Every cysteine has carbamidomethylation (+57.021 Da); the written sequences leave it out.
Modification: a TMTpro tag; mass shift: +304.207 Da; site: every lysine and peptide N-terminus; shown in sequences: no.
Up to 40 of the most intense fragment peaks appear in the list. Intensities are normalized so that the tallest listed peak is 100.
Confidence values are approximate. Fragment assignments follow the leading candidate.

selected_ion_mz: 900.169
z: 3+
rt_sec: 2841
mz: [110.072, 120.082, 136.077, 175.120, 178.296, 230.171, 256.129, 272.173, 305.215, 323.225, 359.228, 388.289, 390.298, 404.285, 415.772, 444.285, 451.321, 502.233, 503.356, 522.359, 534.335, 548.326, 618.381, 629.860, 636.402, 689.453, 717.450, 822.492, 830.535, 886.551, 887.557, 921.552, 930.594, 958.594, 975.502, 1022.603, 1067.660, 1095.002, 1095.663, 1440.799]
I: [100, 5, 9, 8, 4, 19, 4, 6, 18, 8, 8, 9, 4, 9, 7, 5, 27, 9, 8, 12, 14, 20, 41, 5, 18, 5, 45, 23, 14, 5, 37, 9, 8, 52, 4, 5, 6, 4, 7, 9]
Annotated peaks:
| m/z | ion |
|---|---|
| 451.32 | y1 +K |
| 522.36 | y2 +A |
| 636.40 | y3 +N |
| 921.55 | y5 +VW |
| 1022.60 | y6 +T |
| 1440.80 | y10 |
| 404.29 | b1 +V |
| 503.36 | b2 +V |
| 618.38 | b3 +D |
| 717.45 | b4 +V |
| 830.54 | b5 +I |
| 887.56 | b6 +G |
| 958.59 | b7 +A |
| 1095.66 | b8 +H |
| 548.33 | b8^2 |
| 629.86 | b9^2 +Y |
| 689.45 | a4 |
| 930.59 | a7 |
| 1067.66 | a8 |
| 256.13 | internal-PGT |
| 110.07 | imm(H) |
| 136.08 | imm(Y) |
| 305.22 | cleaved tag |
Best candidate: VVDVIGAHYPGTYTVWNAK, probability 99%
Mods: only the fixed ones
Elemental formula: C114[13C]14H194N26[15N]4O33
Matched intensity: 77%
Bond coverage: 14 of 18
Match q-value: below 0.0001
Protein match: Galactocerebrosidase (Galc, P54818)
Location: 246-264
Organism: Mus musculus
Neutral mass: 2697.485 Da
Order not shown by the fragments: P10-Y13, V15-W16

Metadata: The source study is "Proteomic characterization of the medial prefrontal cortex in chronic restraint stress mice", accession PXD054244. Sample species: Mus musculus. Experimental condition: material: medial prefrontal cortex. Peptides were produced with trypsin as the protease. Measurements were performed with Orbitrap Fusion Lumos as the instrument.